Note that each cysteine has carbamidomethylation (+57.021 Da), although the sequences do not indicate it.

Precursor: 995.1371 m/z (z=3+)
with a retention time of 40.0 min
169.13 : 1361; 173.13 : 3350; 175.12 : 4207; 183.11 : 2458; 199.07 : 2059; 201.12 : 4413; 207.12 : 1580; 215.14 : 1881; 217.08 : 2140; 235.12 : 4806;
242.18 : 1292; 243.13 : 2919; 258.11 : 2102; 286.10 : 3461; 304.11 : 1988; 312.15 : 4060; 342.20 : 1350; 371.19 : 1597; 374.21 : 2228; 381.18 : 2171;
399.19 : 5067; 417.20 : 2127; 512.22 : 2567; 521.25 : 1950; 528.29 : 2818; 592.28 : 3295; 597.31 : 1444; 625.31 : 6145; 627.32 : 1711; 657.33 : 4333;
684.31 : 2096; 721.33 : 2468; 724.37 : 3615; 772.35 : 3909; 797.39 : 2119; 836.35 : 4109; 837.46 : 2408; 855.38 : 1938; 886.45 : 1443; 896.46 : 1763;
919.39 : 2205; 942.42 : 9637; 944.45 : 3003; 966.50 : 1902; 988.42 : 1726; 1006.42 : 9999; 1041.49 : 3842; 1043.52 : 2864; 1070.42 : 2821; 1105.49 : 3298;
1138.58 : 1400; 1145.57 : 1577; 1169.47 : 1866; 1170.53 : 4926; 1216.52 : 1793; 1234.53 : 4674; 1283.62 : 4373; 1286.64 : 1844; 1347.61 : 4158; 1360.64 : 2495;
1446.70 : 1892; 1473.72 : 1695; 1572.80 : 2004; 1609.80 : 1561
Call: LSESLFTAPHYNLVIEVSM[Oxidation]DEAM[Oxidation]QAR (99%)
Mass error: -7.0 ppm
Bonds covered: 12 of 25
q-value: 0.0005
Observed mass: 2982.389 Da
Order not fixed by the main ion series: L1-S2, E3-S4, L5-N12, I15-V17, S18-M19, Q24-A25
Peak annotations: y1 = 175.12, y3 = 374.21, y4 = 521.25, y5 = 592.28, y6 = 721.33, y7 = 836.35, y9 = 1070.42, b2 = 201.12, b4 = 417.20, b12 = 1360.64, b13 = 1473.72, b14 = 1572.80, y5-CH4SO = 528.29, y6-CH4SO = 657.33, y7-CH4SO = 772.35, y8-CH4SO = 919.39, y9-CH4SO = 1006.42, y10-CH4SO = 1105.49, y11-CH4SO = 1234.53, y12-CH4SO = 1347.61, y16-NH3²⁺ = 942.42, b2-H2O = 183.11, b3-H2O = 312.15, b4-H2O = 399.19, a2 = 173.13, int SES-H2O = 286.10, int SES = 304.11, int VIE = 342.20, int PHYN = 512.22, int PHYNL = 625.31, int PHYNLV = 724.37

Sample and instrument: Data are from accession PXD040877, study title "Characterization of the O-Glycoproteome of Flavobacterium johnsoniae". Source species: Flavobacterium johnsoniae UW101. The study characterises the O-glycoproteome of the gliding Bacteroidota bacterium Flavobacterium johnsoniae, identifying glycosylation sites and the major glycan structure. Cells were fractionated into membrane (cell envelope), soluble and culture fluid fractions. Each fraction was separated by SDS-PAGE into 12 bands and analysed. Digestion: trypsin. The instrument in this experiment was Orbitrap Fusion Lumos.